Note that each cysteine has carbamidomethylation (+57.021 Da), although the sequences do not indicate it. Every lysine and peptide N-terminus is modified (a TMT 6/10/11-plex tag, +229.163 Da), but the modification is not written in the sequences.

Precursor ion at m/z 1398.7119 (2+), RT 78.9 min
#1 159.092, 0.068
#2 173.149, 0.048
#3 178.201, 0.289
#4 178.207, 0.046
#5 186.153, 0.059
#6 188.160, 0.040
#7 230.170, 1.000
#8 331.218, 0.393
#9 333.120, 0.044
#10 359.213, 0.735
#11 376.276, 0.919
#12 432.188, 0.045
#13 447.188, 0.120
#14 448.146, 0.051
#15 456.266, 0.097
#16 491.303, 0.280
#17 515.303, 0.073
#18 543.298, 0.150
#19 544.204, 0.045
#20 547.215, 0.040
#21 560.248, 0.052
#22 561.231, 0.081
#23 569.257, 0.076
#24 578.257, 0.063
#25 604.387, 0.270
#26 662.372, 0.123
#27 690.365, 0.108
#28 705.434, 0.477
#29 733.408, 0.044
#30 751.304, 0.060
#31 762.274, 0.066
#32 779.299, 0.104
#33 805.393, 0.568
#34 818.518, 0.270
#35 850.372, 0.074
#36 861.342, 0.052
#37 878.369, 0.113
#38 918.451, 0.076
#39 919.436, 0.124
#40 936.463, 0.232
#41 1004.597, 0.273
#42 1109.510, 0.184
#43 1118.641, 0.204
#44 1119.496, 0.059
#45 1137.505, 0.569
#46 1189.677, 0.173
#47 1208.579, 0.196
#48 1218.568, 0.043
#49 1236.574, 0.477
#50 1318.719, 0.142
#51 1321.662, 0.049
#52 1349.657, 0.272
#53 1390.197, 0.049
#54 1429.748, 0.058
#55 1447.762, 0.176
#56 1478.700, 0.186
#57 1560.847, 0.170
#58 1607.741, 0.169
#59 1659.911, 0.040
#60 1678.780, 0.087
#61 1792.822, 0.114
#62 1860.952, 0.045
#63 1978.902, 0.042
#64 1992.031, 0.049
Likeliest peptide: EPSFDNW[Dioxidation]VIEEANWLTLDK
Confidence in the match: probable, 90%
Close rivals: n/a
Modified residues: dioxidation on W7
Molecular formula: C122[13C]8H192N26[15N]2O40
Calculated mass: 2795.4060 Da
Explained intensity: 87%
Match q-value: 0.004
Protein match: Glycine N-methyltransferase (Gnmt, Q9QXF8)
Taxon: Mus musculus
Order not fixed by the main ion series: none
Peak assignments: 159.092 immonium W, 230.170 whole tag, 331.218 a1, 333.120 int. NW[Dioxidation], 359.213 b1, 376.276 y1, 432.188 int. NW[Dioxidation]V, 447.188 int. PSFD, 448.146 int. DNW[Dioxidation], 456.266 b2, 491.303 y2, 515.303 a3, 543.298 b3, 547.215 int. DNW[Dioxidation]V, 561.231 int. PSFDN, 604.387 y3, 662.372 a4, 690.365 b4, 705.434 y4, 779.299 int. PSFDNW[Dioxidation], 805.393 b5, 818.518 y5, 919.436 b6, 1004.597 y6, 1109.510 a7, 1118.641 y7, 1119.496 b7-H2O, 1137.505 b7, 1189.677 y8, 1208.579 a8, 1218.568 b8-H2O, 1236.574 b8, 1318.719 y9, 1321.662 a9, 1349.657 b9, 1390.197 p-NH3 2+, 1429.748 y10-H2O, 1447.762 y10, 1478.700 b10, 1560.847 y11, 1607.741 b11, 1659.911 y12, 1678.780 b12, 1792.822 b13, 1860.952 y13-NH3, 1978.902 b14, 1992.031 y14

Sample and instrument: The sample was sourced from Mus musculus. The proteins were cleaved with trypsin. Fragmentation: HCD; instrument: Orbitrap Fusion Lumos.